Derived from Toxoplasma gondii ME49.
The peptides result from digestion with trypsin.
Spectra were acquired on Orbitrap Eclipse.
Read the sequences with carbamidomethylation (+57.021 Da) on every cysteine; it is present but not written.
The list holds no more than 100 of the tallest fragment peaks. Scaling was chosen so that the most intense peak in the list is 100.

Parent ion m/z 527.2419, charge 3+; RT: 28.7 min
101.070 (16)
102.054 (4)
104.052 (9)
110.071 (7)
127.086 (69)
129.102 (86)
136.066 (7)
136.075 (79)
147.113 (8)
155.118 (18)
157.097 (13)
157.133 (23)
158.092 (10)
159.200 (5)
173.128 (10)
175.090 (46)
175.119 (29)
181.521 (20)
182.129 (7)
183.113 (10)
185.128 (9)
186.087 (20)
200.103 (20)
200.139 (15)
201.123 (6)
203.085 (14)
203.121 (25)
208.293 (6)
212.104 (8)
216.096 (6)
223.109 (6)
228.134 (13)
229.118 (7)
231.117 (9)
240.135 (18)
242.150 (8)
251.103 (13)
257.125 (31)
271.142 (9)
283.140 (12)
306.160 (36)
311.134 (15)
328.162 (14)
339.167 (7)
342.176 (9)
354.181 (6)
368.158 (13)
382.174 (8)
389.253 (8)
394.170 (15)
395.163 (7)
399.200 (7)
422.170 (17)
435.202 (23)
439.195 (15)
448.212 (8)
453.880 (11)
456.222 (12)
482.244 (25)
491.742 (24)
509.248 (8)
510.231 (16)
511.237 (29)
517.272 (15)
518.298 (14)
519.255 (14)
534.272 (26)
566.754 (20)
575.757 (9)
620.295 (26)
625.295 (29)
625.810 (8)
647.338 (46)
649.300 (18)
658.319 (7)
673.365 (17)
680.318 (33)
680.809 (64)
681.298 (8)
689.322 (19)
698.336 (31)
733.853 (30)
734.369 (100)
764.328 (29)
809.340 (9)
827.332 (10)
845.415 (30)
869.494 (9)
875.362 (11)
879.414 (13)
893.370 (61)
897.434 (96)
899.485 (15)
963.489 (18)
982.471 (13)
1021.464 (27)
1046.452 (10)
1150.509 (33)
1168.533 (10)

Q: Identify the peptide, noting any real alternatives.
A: AMQVEKEDDVEMR (confidence 99%)

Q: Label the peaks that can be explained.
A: immonium Q = 101.070, immonium E = 102.054, immonium M = 104.052, y1-NH3+ = 158.092, a2+ = 175.090, y1+ = 175.119, b2+ = 203.085, y2+ = 306.160, y3+ = 435.202, y8++ = 511.237, y4+ = 534.272, y9-H2O++ = 566.754, y9++ = 575.757, y10++ = 625.295, y5+ = 649.300, y11-H2O++ = 680.318, y11-NH3++ = 680.809, y11++ = 689.322, y6+ = 764.328, y7-H2O+ = 875.362, y7+ = 893.370, y8+ = 1021.464, b9+ = 1046.452, y9+ = 1150.509

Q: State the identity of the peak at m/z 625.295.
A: Ion: y10++. m/z: 625.295. Corresponds to the last 10 residues (VEKEDDVEMR), charge 2+.